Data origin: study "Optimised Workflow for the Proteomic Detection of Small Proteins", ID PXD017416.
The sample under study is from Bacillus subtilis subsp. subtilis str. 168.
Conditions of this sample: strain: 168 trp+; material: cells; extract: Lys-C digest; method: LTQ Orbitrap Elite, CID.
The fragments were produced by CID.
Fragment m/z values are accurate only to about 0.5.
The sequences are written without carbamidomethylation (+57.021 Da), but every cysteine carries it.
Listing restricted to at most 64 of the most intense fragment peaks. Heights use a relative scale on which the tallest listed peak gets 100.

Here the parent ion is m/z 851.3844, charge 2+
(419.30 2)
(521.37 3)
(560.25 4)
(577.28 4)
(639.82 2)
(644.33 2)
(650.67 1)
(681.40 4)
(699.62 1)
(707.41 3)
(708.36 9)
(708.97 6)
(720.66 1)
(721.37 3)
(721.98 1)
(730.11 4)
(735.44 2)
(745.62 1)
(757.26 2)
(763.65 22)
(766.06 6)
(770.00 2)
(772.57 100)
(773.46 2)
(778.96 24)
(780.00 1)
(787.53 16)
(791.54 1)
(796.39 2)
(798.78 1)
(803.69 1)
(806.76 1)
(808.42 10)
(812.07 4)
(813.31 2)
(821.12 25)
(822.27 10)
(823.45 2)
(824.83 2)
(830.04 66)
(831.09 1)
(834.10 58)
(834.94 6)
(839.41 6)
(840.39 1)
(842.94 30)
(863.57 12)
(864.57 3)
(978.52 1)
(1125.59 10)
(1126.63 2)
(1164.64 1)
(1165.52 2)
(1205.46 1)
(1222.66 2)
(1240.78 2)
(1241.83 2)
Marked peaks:
521.37: y4
863.57: y7
1125.59: y9
772.57: y12^2
577.28: b4
839.41: b6
1222.66: y10-H2O
763.65: y12-H2O^2
560.25: b4-NH3
840.39: b6+i
864.57: y7+i
1126.63: y9+i
Top candidate: (carb)-DFRDFDRGENYPK, probability 0.85
Chemical formula: C74H104N22O25
Monoisotopic mass: 1700.7543 Da
Precursor error: -0.0 ppm
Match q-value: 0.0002
Protein: 2,3-bisphosphoglycerate-independent phosphoglycerate mutase (gpmI, P39773)
Location: 276-288
Observed mass: 1700.754 Da
Order not fixed by the main ion series: F2-D4, F5-D6, R7-E9, N10-K13